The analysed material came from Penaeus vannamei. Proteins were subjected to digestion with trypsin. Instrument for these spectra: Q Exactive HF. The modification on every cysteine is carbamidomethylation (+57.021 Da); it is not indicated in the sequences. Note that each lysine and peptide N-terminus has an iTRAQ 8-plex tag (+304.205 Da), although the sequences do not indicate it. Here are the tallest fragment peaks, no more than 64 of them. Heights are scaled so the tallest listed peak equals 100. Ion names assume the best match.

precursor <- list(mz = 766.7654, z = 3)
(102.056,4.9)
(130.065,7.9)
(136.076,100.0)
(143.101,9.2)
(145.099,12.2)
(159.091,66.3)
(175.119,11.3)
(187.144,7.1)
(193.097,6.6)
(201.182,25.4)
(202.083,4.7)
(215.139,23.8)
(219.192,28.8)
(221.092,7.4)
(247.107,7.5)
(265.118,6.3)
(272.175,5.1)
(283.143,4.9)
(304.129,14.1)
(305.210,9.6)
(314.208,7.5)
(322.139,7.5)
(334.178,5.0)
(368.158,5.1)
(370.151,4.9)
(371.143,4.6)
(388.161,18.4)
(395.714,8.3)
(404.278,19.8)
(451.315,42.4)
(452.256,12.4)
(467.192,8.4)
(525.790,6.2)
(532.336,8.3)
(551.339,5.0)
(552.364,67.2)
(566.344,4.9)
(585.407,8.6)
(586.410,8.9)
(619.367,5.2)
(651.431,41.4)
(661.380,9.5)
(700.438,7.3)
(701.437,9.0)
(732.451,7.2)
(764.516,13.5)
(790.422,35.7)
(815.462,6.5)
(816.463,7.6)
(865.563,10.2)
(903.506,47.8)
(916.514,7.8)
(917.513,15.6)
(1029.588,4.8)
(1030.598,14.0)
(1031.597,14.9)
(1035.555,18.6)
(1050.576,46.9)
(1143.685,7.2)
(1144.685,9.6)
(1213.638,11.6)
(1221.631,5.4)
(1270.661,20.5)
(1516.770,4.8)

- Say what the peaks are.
  102.056 [E immonium], 136.076 [Y immonium], 187.144 [internal TL-CO], 193.097 [internal YG-CO], 215.139 [internal TL], 221.092 [internal YG], 247.107 [internal YT-H2O], 265.118 [internal YT], 304.129 [internal GYT-H2O], 305.210 [whole tag], 314.208 [internal TLV], 322.139 [internal GYT], 368.158 [internal FYG], 404.278 [b_1], 451.315 [y_1], 532.336 [b_2], 552.364 [y_2], 651.431 [y_3], 661.380 [b_3], 764.516 [y_4], 790.422 [b_4], 865.563 [y_5], 903.506 [b_5], 1050.576 [b_6], 1213.638 [b_7], 1270.661 [b_8], 1516.770 [b_10-H2O]

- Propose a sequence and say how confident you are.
  VQEELFYGYTLVTK (99%)